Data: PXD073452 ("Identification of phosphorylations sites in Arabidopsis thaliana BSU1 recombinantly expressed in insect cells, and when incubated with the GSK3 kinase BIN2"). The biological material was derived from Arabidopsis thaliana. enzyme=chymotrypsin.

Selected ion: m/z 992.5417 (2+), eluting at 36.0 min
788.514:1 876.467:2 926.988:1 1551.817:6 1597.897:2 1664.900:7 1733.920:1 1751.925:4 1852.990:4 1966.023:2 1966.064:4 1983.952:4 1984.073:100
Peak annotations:
  788.514 y7
  1597.897 y14
  1551.817 b14
  1664.900 b15
  1751.925 b16
  876.467 b16++
  1852.990 b17
  926.988 b17++
  1733.920 b16-H2O
  1984.073 p
Proposed sequence: ASLDQSTQDLHKKVISTL
Estimated probability: 90%
Mods: none
Monoisotopic mass: 1983.0637 Da
Error: +2.6 ppm
Explained intensity: 93%
Bonds covered: 6 of 17
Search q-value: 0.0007
Cleavage: one end was not made by the enzyme